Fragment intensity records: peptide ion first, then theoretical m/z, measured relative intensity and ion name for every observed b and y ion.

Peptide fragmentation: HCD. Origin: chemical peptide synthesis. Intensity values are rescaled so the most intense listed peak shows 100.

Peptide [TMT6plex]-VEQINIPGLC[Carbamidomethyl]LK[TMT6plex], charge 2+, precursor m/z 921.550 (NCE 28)
329.2386 14 b1
376.2757 14 y1
458.2812 15 b2
458.7780 1 y6++
489.3598 5 y2
586.3398 15 b3
649.3904 8 y3
699.4238 15 b4
762.4745 2 y4
813.4668 25 b5
819.4960 4 y5
916.5488 100 y6
926.5508 69 b6
1023.6036 1 b7
1029.6328 7 y7
1080.6251 1 b8
1143.6758 12 y8
1256.7598 4 y9
1353.7397 2 b10
1384.8184 4 y10
1466.8239 1 b11
1513.8610 4 y11

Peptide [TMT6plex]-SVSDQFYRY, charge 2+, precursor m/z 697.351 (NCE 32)
182.0812 2 y1
317.2022 15 b1
338.1823 5 y2
416.2707 12 b2
501.2456 4 y3
503.3027 8 b3
606.8141 30 b8++
618.3297 100 b4
648.3140 4 y4
746.3882 48 b5
776.3726 83 y5
891.3995 4 y6
893.4566 41 b6
978.4316 16 y7
1056.5199 12 b7
1077.5000 14 y8

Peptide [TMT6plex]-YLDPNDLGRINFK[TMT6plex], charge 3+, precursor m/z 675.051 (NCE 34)
376.2757 5 y1
393.2336 9 b1
482.3005 2 y6++
506.3176 5 b2
523.3442 4 y2
538.8425 65 y7++
596.3560 2 y8++
621.3445 70 b3
637.3871 5 y3
653.3774 6 y9++
693.8826 3 b10++
701.9039 100 y10++
750.4711 4 y4
759.4173 2 y11++
815.9594 2 y12++
947.4672 9 b6

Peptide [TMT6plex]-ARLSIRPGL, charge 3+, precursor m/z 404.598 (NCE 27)
132.1019 40 y1
189.1234 6 y2
229.1579 100 b2++
285.6999 11 b3++
286.1761 83 y3
301.2073 14 b1
321.7003 6 y6++
329.2159 20 b4++
378.2423 6 y7++
385.7579 34 b5++
442.2773 57 y4
456.2929 23 y8++
463.8085 34 b6++
555.3613 49 y5
642.3933 60 y6
755.4774 26 y7

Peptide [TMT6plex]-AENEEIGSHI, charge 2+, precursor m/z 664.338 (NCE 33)
269.1608 100 y2
301.2073 6 b1
356.1928 20 y3
392.6954 1 y7++
413.2143 33 y4
430.2499 9 b2
526.2984 16 y5
544.2928 7 b3
598.7909 63 b9++
673.3354 20 b4
784.3835 2 y7
802.3781 63 b5
898.4265 2 y8
915.4621 27 b6
972.4836 34 b7
1027.4691 1 y9
1059.5156 66 b8

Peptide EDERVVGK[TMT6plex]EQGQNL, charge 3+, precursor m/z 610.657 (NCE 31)
132.1019 12 y1
245.0768 3 b2
246.1448 36 y2
374.2034 3 y3
530.2205 7 b4
559.2834 4 y5
571.8220 27 b8++
629.2889 18 b5
636.3433 40 b9++
700.3726 72 b10++
728.8833 47 b11++
792.9126 100 b12++
849.9341 45 b13++

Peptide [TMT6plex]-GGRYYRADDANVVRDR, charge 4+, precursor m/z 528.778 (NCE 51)
175.1190 100 y1
223.6271 1 y3++
250.6608 14 b3++
273.1613 4 y4++
287.1917 6 b1
290.1459 21 y2
322.6956 4 y5++
328.1855 5 b6+++
332.1924 3 b4++
344.2131 12 b2
379.7170 2 y6++
390.2069 19 b8+++
413.7241 6 b5++
415.2356 26 y7++
428.5492 17 b9+++
452.2282 2 b10+++
472.7491 10 y8++
490.2425 8 b11+++
491.7747 2 b6++
500.3142 2 b3
527.2932 7 b7++
530.2625 4 y9++
565.7811 6 y10++
584.8067 8 b8++
642.3201 9 b9++
725.3633 2 y12++
734.8602 7 b11++
826.4409 4 b5